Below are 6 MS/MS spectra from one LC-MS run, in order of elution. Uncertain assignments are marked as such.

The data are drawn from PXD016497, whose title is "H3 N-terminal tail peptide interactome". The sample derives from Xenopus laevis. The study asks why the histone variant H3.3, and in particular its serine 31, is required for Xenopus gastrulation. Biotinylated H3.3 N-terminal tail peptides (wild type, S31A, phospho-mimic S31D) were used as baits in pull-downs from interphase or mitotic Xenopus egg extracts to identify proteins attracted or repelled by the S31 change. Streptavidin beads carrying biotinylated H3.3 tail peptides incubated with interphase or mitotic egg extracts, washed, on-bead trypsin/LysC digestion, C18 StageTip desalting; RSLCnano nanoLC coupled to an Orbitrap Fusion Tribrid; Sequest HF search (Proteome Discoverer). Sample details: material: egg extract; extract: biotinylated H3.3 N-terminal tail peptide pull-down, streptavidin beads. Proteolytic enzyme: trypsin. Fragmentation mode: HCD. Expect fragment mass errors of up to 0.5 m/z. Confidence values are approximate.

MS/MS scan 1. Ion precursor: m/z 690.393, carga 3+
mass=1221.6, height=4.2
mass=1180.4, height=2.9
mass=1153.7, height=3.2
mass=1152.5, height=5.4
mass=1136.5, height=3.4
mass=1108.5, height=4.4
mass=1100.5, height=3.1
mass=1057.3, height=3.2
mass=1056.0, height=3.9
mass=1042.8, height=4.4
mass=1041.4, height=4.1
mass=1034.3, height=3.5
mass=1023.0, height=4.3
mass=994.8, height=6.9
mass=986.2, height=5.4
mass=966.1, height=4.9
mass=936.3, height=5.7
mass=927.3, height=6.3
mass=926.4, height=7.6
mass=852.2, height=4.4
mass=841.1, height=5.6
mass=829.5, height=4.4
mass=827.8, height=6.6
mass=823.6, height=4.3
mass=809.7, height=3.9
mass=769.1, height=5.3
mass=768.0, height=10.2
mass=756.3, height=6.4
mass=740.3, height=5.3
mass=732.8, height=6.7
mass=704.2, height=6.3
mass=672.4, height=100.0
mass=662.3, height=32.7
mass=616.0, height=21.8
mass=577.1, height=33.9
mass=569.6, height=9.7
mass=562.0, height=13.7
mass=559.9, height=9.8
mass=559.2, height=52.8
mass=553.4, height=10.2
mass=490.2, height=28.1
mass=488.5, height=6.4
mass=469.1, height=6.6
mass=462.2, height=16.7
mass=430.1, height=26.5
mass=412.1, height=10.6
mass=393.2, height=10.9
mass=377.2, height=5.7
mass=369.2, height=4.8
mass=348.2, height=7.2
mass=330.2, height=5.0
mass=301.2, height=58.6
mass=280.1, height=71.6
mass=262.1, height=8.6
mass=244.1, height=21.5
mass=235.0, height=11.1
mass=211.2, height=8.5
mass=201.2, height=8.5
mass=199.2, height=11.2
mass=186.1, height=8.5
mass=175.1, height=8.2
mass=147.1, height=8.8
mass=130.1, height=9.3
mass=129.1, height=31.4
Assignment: unassigned
Measured neutral mass: 2068.157 Da

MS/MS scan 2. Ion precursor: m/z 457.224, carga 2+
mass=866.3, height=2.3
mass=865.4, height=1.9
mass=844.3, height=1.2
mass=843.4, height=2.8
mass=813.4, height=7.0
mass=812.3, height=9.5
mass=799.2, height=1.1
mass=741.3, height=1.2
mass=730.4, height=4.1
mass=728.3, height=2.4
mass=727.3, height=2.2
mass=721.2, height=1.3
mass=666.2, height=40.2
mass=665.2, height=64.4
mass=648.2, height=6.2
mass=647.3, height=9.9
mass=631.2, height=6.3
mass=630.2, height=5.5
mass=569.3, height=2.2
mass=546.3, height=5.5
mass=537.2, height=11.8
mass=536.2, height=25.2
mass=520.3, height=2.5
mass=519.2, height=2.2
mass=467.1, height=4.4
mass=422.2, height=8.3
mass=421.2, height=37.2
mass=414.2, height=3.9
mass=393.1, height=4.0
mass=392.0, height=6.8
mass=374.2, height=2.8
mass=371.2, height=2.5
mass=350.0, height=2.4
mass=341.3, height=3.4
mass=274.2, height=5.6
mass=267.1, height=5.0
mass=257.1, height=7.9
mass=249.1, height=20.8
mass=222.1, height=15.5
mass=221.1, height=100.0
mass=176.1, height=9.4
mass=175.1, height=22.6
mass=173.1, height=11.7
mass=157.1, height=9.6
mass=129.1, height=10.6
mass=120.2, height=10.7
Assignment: TFEDFVR
Certainty: 0.99
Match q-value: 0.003; Measured neutral mass: 912.433 Da; Stretches of unproven order: none
Assignments:
mass=866.3, height=2.3 none
mass=865.4, height=1.9 none
mass=844.3, height=1.2 none
mass=843.4, height=2.8 none
mass=813.4, height=7.0 none
mass=812.3, height=9.5 y(6)
mass=799.2, height=1.1 none
mass=741.3, height=1.2 none
mass=730.4, height=4.1 none
mass=728.3, height=2.4 none
mass=727.3, height=2.2 none
mass=721.2, height=1.3 b(6)-H2O
mass=666.2, height=40.2 none
mass=665.2, height=64.4 y(5)
mass=648.2, height=6.2 none
mass=647.3, height=9.9 y(5)-H2O
mass=631.2, height=6.3 none
mass=630.2, height=5.5 none
mass=569.3, height=2.2 none
mass=546.3, height=5.5 none
mass=537.2, height=11.8 y(4) isotope
mass=536.2, height=25.2 y(4)
mass=520.3, height=2.5 none
mass=519.2, height=2.2 y(4)-NH3
mass=467.1, height=4.4 none
mass=422.2, height=8.3 y(3) isotope
mass=421.2, height=37.2 y(3)
mass=414.2, height=3.9 none
mass=393.1, height=4.0 none
mass=392.0, height=6.8 none
mass=374.2, height=2.8 none
mass=371.2, height=2.5 none
mass=350.0, height=2.4 none
mass=341.3, height=3.4 none
mass=274.2, height=5.6 y(2)
mass=267.1, height=5.0 none
mass=257.1, height=7.9 y(2)-NH3
mass=249.1, height=20.8 b(2)
mass=222.1, height=15.5 none
mass=221.1, height=100.0 a(2)
mass=176.1, height=9.4 none
mass=175.1, height=22.6 y(1)
mass=173.1, height=11.7 none
mass=157.1, height=9.6 y(1)-H2O
mass=129.1, height=10.6 none
mass=120.2, height=10.7 immonium F

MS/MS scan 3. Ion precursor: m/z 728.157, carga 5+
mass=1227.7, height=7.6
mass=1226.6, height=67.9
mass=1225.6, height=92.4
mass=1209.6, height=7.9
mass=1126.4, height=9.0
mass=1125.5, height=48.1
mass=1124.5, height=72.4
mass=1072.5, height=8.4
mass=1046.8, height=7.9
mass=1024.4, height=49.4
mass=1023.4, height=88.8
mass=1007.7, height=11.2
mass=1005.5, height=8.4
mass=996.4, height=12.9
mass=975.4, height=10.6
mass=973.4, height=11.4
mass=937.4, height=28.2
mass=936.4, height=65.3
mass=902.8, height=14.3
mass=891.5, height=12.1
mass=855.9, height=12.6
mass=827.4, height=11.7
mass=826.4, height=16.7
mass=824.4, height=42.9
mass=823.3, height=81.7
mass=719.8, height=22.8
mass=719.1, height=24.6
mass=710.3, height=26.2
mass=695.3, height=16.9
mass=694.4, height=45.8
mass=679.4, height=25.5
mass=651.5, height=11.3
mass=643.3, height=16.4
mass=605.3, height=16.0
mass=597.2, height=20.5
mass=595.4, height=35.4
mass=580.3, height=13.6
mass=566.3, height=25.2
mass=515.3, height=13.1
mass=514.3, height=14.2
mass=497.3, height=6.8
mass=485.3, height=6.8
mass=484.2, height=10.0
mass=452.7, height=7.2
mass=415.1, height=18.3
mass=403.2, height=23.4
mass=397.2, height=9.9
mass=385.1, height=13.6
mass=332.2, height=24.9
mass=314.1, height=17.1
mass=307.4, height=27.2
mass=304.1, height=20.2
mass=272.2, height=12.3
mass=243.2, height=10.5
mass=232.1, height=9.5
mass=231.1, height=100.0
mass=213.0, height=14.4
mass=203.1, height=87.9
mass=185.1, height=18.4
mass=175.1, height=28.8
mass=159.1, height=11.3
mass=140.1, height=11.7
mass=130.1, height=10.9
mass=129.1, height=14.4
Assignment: no reliable match
Measured neutral mass: 3635.749 Da

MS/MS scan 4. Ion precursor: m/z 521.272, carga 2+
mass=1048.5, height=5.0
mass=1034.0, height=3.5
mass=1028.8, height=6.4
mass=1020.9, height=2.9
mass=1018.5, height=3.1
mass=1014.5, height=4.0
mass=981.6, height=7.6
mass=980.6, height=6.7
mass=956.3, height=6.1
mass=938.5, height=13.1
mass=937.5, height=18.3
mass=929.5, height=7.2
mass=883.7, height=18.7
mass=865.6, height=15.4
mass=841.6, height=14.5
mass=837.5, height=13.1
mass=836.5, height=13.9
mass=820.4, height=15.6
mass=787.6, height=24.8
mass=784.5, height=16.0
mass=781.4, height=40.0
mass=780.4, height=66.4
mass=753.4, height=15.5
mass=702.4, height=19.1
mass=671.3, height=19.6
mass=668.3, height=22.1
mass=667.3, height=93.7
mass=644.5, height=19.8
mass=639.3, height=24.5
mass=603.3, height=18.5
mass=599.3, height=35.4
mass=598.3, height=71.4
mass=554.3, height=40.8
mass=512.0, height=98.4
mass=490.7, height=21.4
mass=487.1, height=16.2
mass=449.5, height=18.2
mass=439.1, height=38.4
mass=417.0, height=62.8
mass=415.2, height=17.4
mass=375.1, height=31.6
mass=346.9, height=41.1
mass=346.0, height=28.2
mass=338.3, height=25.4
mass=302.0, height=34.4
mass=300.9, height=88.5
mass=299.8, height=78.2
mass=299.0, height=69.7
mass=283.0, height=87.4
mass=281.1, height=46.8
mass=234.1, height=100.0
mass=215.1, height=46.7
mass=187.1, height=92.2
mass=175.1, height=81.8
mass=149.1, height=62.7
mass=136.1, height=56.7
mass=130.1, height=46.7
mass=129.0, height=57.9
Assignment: NFIIDTYR
Certainty: 0.95
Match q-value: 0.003; Measured neutral mass: 1040.529 Da; Stretches of unproven order: N1-F2
Assignments:
mass=1048.5, height=5.0 none
mass=1034.0, height=3.5 none
mass=1028.8, height=6.4 none
mass=1020.9, height=2.9 none
mass=1018.5, height=3.1 none
mass=1014.5, height=4.0 none
mass=981.6, height=7.6 none
mass=980.6, height=6.7 none
mass=956.3, height=6.1 none
mass=938.5, height=13.1 none
mass=937.5, height=18.3 none
mass=929.5, height=7.2 none
mass=883.7, height=18.7 none
mass=865.6, height=15.4 none
mass=841.6, height=14.5 none
mass=837.5, height=13.1 none
mass=836.5, height=13.9 none
mass=820.4, height=15.6 none
mass=787.6, height=24.8 none
mass=784.5, height=16.0 none
mass=781.4, height=40.0 y(6) isotope
mass=780.4, height=66.4 y(6)
mass=753.4, height=15.5 none
mass=702.4, height=19.1 none
mass=671.3, height=19.6 none
mass=668.3, height=22.1 y(5) isotope
mass=667.3, height=93.7 y(5)
mass=644.5, height=19.8 none
mass=639.3, height=24.5 none
mass=603.3, height=18.5 b(5)
mass=599.3, height=35.4 none
mass=598.3, height=71.4 none
mass=554.3, height=40.8 y(4)
mass=512.0, height=98.4 precursor-H2O 2+
mass=490.7, height=21.4 none
mass=487.1, height=16.2 none
mass=449.5, height=18.2 none
mass=439.1, height=38.4 y(3)
mass=417.0, height=62.8 none
mass=415.2, height=17.4 none
mass=375.1, height=31.6 b(3)
mass=346.9, height=41.1 none
mass=346.0, height=28.2 none
mass=338.3, height=25.4 y(2)
mass=302.0, height=34.4 none
mass=300.9, height=88.5 none
mass=299.8, height=78.2 none
mass=299.0, height=69.7 none
mass=283.0, height=87.4 none
mass=281.1, height=46.8 none
mass=234.1, height=100.0 a(2)
mass=215.1, height=46.7 none
mass=187.1, height=92.2 none
mass=175.1, height=81.8 y(1)
mass=149.1, height=62.7 none
mass=136.1, height=56.7 immonium Y
mass=130.1, height=46.7 none
mass=129.0, height=57.9 none

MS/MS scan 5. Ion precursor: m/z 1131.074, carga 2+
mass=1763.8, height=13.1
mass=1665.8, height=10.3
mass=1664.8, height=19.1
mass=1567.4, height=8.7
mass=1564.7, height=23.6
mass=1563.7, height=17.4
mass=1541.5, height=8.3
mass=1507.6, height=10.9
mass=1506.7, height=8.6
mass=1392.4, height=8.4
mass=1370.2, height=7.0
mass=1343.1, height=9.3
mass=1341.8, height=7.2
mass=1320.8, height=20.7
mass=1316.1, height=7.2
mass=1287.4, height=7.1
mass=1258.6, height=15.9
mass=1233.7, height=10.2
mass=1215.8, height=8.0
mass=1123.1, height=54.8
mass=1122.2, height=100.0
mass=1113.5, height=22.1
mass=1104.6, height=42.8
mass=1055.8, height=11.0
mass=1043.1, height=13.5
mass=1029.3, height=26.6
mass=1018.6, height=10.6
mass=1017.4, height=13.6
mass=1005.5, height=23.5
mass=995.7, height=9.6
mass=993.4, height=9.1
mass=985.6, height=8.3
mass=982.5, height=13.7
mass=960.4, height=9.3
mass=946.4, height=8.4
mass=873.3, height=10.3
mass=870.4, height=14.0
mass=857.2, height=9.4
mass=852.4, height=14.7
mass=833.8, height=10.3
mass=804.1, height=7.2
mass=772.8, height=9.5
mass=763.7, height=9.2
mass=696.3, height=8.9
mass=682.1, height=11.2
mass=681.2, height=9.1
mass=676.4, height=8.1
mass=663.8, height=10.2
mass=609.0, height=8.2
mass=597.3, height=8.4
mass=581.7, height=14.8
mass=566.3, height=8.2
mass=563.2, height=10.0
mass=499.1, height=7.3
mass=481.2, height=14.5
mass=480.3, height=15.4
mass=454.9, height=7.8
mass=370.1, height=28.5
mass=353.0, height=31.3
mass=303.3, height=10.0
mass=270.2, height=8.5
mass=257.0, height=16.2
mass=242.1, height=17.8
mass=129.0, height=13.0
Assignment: QQLQVTGDASESPEDIFIRK
Certainty: 0.99
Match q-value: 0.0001; Measured neutral mass: 2260.133 Da; Stretches of unproven order: E14-D15, F17-I18, R19-K20
Assignments:
mass=1763.8, height=13.1 y(16)
mass=1665.8, height=10.3 y(15) isotope
mass=1664.8, height=19.1 y(15)
mass=1567.4, height=8.7 none
mass=1564.7, height=23.6 none
mass=1563.7, height=17.4 y(14)
mass=1541.5, height=8.3 none
mass=1507.6, height=10.9 none
mass=1506.7, height=8.6 y(13)
mass=1392.4, height=8.4 none
mass=1370.2, height=7.0 none
mass=1343.1, height=9.3 none
mass=1341.8, height=7.2 b(13)
mass=1320.8, height=20.7 y(11)
mass=1316.1, height=7.2 none
mass=1287.4, height=7.1 none
mass=1258.6, height=15.9 none
mass=1233.7, height=10.2 y(10)
mass=1215.8, height=8.0 y(10)-H2O
mass=1123.1, height=54.8 none
mass=1122.2, height=100.0 precursor-H2O 2+
mass=1113.5, height=22.1 none
mass=1104.6, height=42.8 y(9)
mass=1055.8, height=11.0 none
mass=1043.1, height=13.5 none
mass=1029.3, height=26.6 none
mass=1018.6, height=10.6 y(8) isotope
mass=1017.4, height=13.6 y(8)
mass=1005.5, height=23.5 none
mass=995.7, height=9.6 none
mass=993.4, height=9.1 none
mass=985.6, height=8.3 none
mass=982.5, height=13.7 none
mass=960.4, height=9.3 none
mass=946.4, height=8.4 y(17) 2+
mass=873.3, height=10.3 none
mass=870.4, height=14.0 b(8)
mass=857.2, height=9.4 none
mass=852.4, height=14.7 b(8)-H2O
mass=833.8, height=10.3 none
mass=804.1, height=7.2 none
mass=772.8, height=9.5 none
mass=763.7, height=9.2 none
mass=696.3, height=8.9 y(12) 2+
mass=682.1, height=11.2 none
mass=681.2, height=9.1 b(6)-NH3
mass=676.4, height=8.1 y(5)
mass=663.8, height=10.2 none
mass=609.0, height=8.2 none
mass=597.3, height=8.4 b(5)
mass=581.7, height=14.8 none
mass=566.3, height=8.2 none
mass=563.2, height=10.0 y(4)
mass=499.1, height=7.3 none
mass=481.2, height=14.5 none
mass=480.3, height=15.4 b(4)-H2O
mass=454.9, height=7.8 none
mass=370.1, height=28.5 b(3)
mass=353.0, height=31.3 b(3)-NH3
mass=303.3, height=10.0 y(2)
mass=270.2, height=8.5 none
mass=257.0, height=16.2 b(2)
mass=242.1, height=17.8 none
mass=129.0, height=13.0 y(1)-H2O

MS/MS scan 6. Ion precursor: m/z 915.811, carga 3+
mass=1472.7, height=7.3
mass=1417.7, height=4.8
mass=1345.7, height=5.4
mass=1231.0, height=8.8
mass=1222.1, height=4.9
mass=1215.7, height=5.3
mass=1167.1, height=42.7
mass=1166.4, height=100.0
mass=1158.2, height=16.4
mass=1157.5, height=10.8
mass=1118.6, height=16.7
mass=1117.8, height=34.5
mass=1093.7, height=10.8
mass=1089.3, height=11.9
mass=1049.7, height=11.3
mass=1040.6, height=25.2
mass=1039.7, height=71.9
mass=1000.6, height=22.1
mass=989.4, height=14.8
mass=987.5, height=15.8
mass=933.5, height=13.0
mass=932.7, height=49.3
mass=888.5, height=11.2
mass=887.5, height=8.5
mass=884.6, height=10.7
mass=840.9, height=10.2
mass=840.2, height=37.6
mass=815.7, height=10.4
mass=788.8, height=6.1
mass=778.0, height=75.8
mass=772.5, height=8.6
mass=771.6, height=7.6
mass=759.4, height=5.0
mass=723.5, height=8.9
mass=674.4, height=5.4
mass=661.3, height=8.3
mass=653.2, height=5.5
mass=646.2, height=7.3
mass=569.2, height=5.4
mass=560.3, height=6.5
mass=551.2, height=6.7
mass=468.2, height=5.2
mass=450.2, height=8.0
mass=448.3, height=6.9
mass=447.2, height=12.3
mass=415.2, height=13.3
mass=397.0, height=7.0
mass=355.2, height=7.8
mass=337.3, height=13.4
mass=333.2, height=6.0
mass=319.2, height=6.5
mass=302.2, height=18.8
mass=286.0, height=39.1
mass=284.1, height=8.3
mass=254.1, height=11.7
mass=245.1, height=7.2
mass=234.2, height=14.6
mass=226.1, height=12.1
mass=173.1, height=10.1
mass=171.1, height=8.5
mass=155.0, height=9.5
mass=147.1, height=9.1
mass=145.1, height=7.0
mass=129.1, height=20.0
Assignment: (ac)-AGDEPGVTLGQPHLSRQDLATLNVSK
Certainty: 0.99
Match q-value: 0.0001; Measured neutral mass: 2744.411 Da; Stretches of unproven order: A1-G2, G10-Q11, P12-A20
Assignments:
mass=1472.7, height=7.3 none
mass=1417.7, height=4.8 none
mass=1345.7, height=5.4 none
mass=1231.0, height=8.8 y(23) 2+
mass=1222.1, height=4.9 none
mass=1215.7, height=5.3 none
mass=1167.1, height=42.7 none
mass=1166.4, height=100.0 y(22) 2+
mass=1158.2, height=16.4 none
mass=1157.5, height=10.8 none
mass=1118.6, height=16.7 none
mass=1117.8, height=34.5 y(21) 2+
mass=1093.7, height=10.8 b(21) 2+
mass=1089.3, height=11.9 y(20) 2+
mass=1049.7, height=11.3 none
mass=1040.6, height=25.2 none
mass=1039.7, height=71.9 y(19) 2+
mass=1000.6, height=22.1 none
mass=989.4, height=14.8 y(18) 2+
mass=987.5, height=15.8 none
mass=933.5, height=13.0 none
mass=932.7, height=49.3 y(17) 2+
mass=888.5, height=11.2 none
mass=887.5, height=8.5 none
mass=884.6, height=10.7 b(17)-H2O 2+
mass=840.9, height=10.2 none
mass=840.2, height=37.6 y(15) 2+
mass=815.7, height=10.4 none
mass=788.8, height=6.1 none
mass=778.0, height=75.8 y(22) 3+
mass=772.5, height=8.6 none
mass=771.6, height=7.6 none
mass=759.4, height=5.0 none
mass=723.5, height=8.9 none
mass=674.4, height=5.4 none
mass=661.3, height=8.3 y(6)
mass=653.2, height=5.5 none
mass=646.2, height=7.3 none
mass=569.2, height=5.4 b(6)
mass=560.3, height=6.5 y(5)
mass=551.2, height=6.7 b(6)-H2O
mass=468.2, height=5.2 none
mass=450.2, height=8.0 none
mass=448.3, height=6.9 none
mass=447.2, height=12.3 y(4)
mass=415.2, height=13.3 b(4)
mass=397.0, height=7.0 b(4)-H2O
mass=355.2, height=7.8 none
mass=337.3, height=13.4 none
mass=333.2, height=6.0 y(3)
mass=319.2, height=6.5 none
mass=302.2, height=18.8 none
mass=286.0, height=39.1 b(3)
mass=284.1, height=8.3 none
mass=254.1, height=11.7 none
mass=245.1, height=7.2 none
mass=234.2, height=14.6 y(2)
mass=226.1, height=12.1 none
mass=173.1, height=10.1 none
mass=171.1, height=8.5 b(2)
mass=155.0, height=9.5 none
mass=147.1, height=9.1 y(1)
mass=145.1, height=7.0 none
mass=129.1, height=20.0 y(1)-H2O